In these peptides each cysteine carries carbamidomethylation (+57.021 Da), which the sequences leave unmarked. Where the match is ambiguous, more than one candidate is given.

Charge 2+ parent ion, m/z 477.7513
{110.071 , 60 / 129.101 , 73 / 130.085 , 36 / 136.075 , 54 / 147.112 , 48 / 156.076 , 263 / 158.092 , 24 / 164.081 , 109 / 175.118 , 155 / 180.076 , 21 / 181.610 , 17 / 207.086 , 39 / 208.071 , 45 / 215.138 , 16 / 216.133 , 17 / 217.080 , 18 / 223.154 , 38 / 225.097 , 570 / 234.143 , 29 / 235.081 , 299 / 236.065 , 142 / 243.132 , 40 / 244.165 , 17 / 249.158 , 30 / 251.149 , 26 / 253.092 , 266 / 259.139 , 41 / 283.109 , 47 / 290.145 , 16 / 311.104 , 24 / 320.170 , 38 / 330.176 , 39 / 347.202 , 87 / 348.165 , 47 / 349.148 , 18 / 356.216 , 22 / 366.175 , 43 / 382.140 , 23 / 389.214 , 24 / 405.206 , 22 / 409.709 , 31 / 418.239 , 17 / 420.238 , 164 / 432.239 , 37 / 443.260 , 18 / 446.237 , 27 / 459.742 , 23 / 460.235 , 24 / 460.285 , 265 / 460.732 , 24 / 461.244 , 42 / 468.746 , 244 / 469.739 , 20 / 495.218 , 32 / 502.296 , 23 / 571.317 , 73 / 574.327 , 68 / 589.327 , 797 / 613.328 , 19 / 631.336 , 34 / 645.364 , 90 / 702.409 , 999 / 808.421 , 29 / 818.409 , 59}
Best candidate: DHIELATR
Confidence: confident
Mods: none
Mass error: -5.2 ppm
Matched intensity: 72%
Cleavages seen: 6 of 7
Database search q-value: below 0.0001
Precursor neutral mass: 953.488 Da
Residues whose order the peaks leave open: A6-T7
Marked peaks:
imm H: 110.071
y1-NH3: 158.092
y1: 175.118
IE-CO internal: 215.138
HI-CO internal: 223.154
a2: 225.097
b2-H2O: 235.081
IE internal: 243.132
HI internal: 251.149
b2: 253.092
y2-NH3: 259.139
y3-NH3: 330.176
y3: 347.202
b3-H2O: 348.165
IEL internal: 356.216
b3: 366.175
y7++: 420.238
y4-NH3: 443.260
y4: 460.285
prec-H2O++: 468.746
b4: 495.218
y5-H2O: 571.317
y5: 589.327
y6: 702.409

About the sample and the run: Enzymatic digestion was performed using trypsin. Acquisition details: instrument Orbitrap Fusion Lumos, fragmentation HCD.